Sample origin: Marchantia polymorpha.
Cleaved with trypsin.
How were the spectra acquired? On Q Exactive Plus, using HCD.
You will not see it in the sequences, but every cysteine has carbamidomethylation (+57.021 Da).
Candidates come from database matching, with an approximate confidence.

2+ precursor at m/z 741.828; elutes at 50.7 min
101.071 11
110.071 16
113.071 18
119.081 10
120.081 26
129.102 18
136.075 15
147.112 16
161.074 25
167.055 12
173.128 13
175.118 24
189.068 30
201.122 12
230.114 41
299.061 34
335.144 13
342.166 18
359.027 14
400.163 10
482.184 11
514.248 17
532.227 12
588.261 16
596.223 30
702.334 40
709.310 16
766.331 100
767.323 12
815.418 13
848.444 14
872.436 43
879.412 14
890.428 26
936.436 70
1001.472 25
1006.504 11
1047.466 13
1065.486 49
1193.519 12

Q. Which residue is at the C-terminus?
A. Residue: arginine (R).

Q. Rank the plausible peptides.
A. GMTQEGLGLNM[Oxidation]CR
Match probability: 99%

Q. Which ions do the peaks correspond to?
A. 175.118 (y1), 335.144 (y2), 482.184 (y3), 596.223 (y4), 709.310 (y5), 766.331 (y6), 879.412 (y7), 936.436 (y8), 1065.486 (y9), 189.068 (b2), 1001.472 (b10), 532.227 (y4-CH4SO), 702.334 (y6-CH4SO), 815.418 (y7-CH4SO), 872.436 (y8-CH4SO), 1047.466 (y9-H2O), 588.261 (y10-H2O^2), 400.163 (b4-H2O), 161.074 (a2), 230.114 (internal-TQ), 101.071 (immonium Q)

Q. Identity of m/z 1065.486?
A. For m/z 1065.486, the assignment is y9: the last 9 residues (EGLGLNMCR), charge 1+.

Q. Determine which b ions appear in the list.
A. b2 and b10.